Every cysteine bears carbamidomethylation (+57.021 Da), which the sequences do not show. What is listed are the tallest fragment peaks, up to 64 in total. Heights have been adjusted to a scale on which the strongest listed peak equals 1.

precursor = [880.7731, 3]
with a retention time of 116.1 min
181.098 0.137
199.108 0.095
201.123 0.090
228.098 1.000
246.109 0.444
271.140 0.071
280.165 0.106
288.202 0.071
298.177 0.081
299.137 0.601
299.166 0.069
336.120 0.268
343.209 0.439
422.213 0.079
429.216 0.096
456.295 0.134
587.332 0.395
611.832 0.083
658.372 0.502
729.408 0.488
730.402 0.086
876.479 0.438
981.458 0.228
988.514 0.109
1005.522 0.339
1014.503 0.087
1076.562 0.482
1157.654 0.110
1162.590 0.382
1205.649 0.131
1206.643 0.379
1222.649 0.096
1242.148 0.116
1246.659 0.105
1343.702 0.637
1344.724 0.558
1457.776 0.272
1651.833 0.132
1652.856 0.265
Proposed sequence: SASAPTVMMIGHNPGIAEFAAMLPAR, confident
Elemental formula: C115H186N32O33S3; Theoretical neutral mass: 2639.3022 Da; Mass error: -1.8 ppm; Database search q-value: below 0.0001; Protein match: Putative phosphohistidine phosphatase, SixA (Pden_0881, A1B0E8); Protein's organism: Paracoccus denitrificans; Residues the ladder does not order: S1-S3, P5-I10, G11-H12, G15-I16, P24-R26
Peaks accounted for: int PT-H2O 181.098, int PT 199.108, int TV 201.123, b3-H2O+ 228.098, b3+ 246.109, int PTV-H2O 280.165, int PTV 298.177, b4-H2O+ 299.137, y3+ 343.209, int IGHN 422.213, int PTVM 429.216, y4+ 456.295, y5+ 587.332, y6+ 658.372, y7+ 729.408, y8+ 876.479, y9+ 1005.522, y10+ 1076.562, y22++ 1162.590, y12+ 1246.659, y13+ 1343.702, y14+ 1457.776, y16+ 1651.833

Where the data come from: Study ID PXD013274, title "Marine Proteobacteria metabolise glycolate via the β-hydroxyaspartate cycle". Organism: Paracoccus denitrificans PD1222. The digesting enzyme was trypsin. Run on Q Exactive.